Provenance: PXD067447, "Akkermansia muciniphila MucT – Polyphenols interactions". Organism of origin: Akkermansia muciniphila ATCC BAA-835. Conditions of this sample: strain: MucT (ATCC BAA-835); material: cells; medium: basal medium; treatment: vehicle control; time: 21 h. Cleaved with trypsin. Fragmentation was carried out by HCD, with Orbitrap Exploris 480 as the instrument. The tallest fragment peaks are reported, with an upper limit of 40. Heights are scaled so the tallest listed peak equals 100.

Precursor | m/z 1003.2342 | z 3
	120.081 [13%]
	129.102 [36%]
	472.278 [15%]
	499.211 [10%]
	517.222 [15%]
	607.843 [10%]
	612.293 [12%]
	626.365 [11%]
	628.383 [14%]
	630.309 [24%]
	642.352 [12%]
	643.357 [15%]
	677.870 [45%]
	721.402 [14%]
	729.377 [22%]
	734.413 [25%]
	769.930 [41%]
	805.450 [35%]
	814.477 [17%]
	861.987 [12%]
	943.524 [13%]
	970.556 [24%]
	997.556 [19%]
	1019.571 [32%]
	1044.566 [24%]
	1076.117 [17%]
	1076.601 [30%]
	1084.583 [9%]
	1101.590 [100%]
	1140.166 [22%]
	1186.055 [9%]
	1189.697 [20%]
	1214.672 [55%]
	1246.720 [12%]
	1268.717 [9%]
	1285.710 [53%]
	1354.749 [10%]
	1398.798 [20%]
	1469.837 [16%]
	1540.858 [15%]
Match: ASGATEIVKIGGAQAIAALALGTESVRPVEK - near certain
PTMs: none | Share of listed intensity explained: 89% | Bonds covered: 18 of 30 | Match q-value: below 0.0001 | From protein: Histidinol dehydrogenase (Amuc_1714, B2UMH6) | Organism: Akkermansia muciniphila | Neutral mass: 3006.681 Da | Order taken from the database: A1-E6, G11-Q14, S25-V26, P28-K31
Assignments: 472.278 y4 | 628.383 y5 | 814.477 y7 | 943.524 y8 | 1044.566 y9 | 1101.590 y10 | 1214.672 y11 | 607.843 y11^2 | 1285.710 y12 | 643.357 y12^2 | 1398.798 y13 | 1469.837 y14 | 1540.858 y15 | 1019.571 y21^2 | 1076.117 y22^2 | 1140.166 y23^2 | 1189.697 y24^2 | 517.222 b6 | 630.309 b7 | 729.377 b8 | 970.556 b10 | 642.352 b14^2 | 1354.749 b15 | 677.870 b15^2 | 734.413 b16^2 | 769.930 b17^2 | 805.450 b18^2 | 861.987 b19^2 | 1268.717 b27^2 | 129.102 y1-H2O | 499.211 b6-H2O | 612.293 b7-H2O | 997.556 precursor-NH3^3